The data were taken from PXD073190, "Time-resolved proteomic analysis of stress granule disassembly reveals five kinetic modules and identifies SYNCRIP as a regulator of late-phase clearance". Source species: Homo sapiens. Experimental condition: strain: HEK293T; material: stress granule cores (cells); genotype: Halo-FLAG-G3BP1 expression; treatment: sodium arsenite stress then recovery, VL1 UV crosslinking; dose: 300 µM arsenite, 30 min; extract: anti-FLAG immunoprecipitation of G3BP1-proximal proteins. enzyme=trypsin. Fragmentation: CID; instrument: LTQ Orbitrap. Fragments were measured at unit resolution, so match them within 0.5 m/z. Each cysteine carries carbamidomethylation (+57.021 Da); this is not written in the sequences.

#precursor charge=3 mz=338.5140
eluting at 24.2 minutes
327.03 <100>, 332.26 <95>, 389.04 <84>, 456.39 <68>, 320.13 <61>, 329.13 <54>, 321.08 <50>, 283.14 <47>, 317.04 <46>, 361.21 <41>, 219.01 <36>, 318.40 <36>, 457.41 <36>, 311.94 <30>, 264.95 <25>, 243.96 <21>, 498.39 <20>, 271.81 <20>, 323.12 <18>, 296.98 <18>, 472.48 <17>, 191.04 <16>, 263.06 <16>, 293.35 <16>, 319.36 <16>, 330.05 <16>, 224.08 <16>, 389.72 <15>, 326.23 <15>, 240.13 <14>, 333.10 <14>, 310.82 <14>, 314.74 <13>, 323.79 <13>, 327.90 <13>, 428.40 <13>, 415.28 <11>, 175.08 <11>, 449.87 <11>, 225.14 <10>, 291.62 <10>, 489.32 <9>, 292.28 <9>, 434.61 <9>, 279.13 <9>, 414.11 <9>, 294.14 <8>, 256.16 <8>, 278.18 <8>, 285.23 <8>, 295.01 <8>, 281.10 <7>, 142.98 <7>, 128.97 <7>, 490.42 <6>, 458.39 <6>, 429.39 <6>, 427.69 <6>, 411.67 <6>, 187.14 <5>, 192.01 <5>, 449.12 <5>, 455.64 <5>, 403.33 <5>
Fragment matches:
  175.08 y1
  256.16 b2
  263.06 b5^2+
  327.03 b6^2+
  361.21 y2
  489.32 y3
Possible identities: {"VRDGPQWR": "firm"}
Elemental formula: C44H68N16O12; Precursor mass error: -0.1 ppm; Protein match: Cation-independent mannose-6-phosphate receptor (IGF2R, P11717); Protein positions: 1440-1447; Measured neutral mass: 1012.520 Da